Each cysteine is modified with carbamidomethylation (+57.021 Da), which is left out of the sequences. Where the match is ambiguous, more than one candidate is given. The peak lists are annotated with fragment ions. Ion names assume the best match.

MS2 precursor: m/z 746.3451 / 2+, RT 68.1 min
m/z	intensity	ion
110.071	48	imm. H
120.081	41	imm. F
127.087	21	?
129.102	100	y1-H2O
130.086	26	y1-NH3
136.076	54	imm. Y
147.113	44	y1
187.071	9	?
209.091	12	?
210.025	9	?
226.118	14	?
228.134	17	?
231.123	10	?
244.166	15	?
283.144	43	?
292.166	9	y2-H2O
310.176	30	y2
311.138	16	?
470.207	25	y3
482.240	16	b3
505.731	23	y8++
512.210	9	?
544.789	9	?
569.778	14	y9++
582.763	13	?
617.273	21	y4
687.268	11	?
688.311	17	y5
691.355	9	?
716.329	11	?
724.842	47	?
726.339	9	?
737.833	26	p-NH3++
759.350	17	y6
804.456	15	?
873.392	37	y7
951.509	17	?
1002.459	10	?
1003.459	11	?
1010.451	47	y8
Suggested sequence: (carb)-FYKHNAAFCYK (prob. 99%)
Modified residues: carbamylation on the N-terminus
Bonds covered: 9 of 10
Protein's organism: Homo sapiens
Precursor neutral mass: 1490.676 Da
Residues the ladder does not order: F1-Y2

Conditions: Taxonomy: Homo sapiens. The protease here was trypsin. Fragmentation mode: HCD.